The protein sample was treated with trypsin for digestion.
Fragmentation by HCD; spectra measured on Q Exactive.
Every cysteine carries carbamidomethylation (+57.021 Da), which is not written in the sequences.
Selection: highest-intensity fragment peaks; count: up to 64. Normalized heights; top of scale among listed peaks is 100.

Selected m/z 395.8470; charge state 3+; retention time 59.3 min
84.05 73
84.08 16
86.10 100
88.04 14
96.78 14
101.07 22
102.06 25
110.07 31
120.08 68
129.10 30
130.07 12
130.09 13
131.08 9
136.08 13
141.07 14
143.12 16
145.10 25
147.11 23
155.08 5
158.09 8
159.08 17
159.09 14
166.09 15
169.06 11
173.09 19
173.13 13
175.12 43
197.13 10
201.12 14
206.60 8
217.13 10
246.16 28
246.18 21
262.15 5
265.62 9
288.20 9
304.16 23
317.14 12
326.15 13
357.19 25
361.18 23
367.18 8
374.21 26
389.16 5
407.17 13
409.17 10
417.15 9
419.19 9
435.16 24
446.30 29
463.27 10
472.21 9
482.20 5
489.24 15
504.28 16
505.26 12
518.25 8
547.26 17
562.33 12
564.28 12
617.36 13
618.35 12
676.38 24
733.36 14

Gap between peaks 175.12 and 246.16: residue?
Spacing 71.04 -> alanine (A), residue mass 71.04.

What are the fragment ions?
175.12 [y(1)], 246.16 [y(2)], 374.21 [y(3)], 489.24 [y(4)], 733.36 [y(6)], 367.18 [y(6)^2], 158.09 [y(1)-17], 357.19 [y(3)-17], 472.21 [y(4)-17], 169.06 [b(2)-18], 435.16 [b(4)-18], 102.06 [a(1)], 159.08 [a(2)], 84.05 [Imm-E-18], 88.04 [Imm-D], 101.07 [Imm-Q], 110.07 [Imm-H], 120.08 [Imm-F]

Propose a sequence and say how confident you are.
EGEHPFDQAR - almost certain, 99%

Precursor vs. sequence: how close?
Using the theoretical m/z of 395.8476, one obtains an error of -1.6 ppm.